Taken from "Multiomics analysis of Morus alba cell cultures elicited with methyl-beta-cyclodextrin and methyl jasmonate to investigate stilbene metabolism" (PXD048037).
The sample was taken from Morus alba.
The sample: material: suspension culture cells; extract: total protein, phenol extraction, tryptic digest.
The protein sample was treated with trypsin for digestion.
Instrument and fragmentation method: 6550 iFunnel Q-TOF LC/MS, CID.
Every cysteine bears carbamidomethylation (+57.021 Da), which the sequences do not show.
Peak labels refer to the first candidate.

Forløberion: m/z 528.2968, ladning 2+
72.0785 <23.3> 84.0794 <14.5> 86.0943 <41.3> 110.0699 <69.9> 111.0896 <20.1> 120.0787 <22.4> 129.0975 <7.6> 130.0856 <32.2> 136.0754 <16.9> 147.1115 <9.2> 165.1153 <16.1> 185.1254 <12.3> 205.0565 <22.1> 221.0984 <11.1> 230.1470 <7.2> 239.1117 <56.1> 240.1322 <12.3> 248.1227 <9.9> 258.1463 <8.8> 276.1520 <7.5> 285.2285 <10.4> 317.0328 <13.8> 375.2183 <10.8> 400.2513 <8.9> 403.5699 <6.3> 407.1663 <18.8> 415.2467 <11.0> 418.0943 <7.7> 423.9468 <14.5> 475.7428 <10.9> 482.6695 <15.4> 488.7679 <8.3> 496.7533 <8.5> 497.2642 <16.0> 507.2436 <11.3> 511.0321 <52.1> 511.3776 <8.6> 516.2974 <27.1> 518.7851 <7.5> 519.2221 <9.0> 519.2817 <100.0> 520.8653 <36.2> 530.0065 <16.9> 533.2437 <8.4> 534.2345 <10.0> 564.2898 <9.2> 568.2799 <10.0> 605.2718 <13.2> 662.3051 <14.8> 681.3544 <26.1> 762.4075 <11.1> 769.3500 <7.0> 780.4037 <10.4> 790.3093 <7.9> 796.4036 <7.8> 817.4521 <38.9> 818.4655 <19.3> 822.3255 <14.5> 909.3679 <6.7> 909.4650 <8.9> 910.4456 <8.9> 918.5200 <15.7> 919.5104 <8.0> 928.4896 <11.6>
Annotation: 147.11 = y1, 276.15 = y2, 375.22 = y3, 817.45 = y7, 918.52 = y8, 239.11 = b2, 568.28 = b5, 681.35 = b6, 780.40 = b7, 909.47 = b8, 130.09 = y1-NH3, 258.15 = y2-H2O, 221.10 = b2-H2O, 762.41 = b7-H2O, 519.28 = parent-H2O++, 72.08 = imm V, 84.08 = imm K-NH3, 86.09 = imm L/I, 110.07 = imm H
Possible sequences: {"HTTEVIVEK": "strong"}
PTMs: none
Theoretical neutral mass: 1054.5659 Da
Precursor mass error: +12.5 ppm
Explained intensity: 45%
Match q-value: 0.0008
From protein: Uricase (L484_012597, W9QVV0)
Position in protein: 133-141
Measured neutral mass: 1054.579 Da